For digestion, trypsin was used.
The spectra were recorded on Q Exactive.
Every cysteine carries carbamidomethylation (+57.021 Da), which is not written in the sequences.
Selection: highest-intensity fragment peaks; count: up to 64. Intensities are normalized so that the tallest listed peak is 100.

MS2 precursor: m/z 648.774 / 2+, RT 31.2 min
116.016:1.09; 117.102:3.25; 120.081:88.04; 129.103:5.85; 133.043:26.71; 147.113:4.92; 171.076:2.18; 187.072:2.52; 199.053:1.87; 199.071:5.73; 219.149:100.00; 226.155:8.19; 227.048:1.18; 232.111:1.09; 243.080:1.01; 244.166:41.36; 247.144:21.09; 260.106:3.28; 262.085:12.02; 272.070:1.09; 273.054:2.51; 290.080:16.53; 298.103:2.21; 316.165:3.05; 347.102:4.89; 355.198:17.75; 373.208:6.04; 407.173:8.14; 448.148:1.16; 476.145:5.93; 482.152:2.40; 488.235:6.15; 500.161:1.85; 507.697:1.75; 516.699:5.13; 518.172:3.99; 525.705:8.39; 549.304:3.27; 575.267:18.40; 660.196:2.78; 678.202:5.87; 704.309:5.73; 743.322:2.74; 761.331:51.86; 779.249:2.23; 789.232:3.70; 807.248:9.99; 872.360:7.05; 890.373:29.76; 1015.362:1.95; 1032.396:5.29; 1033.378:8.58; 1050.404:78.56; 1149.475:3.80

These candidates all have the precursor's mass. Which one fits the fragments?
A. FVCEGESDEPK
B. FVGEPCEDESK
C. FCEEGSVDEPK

Candidate A: FVCEGESDEPK.

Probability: 99%
Peak identities:
- a2, 219.15
- imm. F, 120.08
- y9, 1050.40
- y7, 761.33
- y2, 244.17
- y8, 890.37
- imm. C(cam), 133.04
- b2, 247.14
- y5, 575.27
- y3-H2O, 355.20
- int. CE, 290.08
- int. CE-CO, 262.09
- y9-NH3, 1033.38
- y9²⁺, 525.71
- y2-H2O, 226.16
- b3, 407.17
- y8-H2O, 872.36
- y4, 488.24
- y3, 373.21
- int. CEGE, 476.15
- y1-H2O, 129.10
- y6, 704.31
- y9-H2O, 1032.40
- y9-H2O²⁺, 516.70
- y1, 147.11
- int. CEG, 347.10
- y10, 1149.48
- int. VC, 260.11
- y7-H2O, 743.32
- int. EG, 187.07
- int. VC-CO, 232.11
- int. CE-H2O, 272.07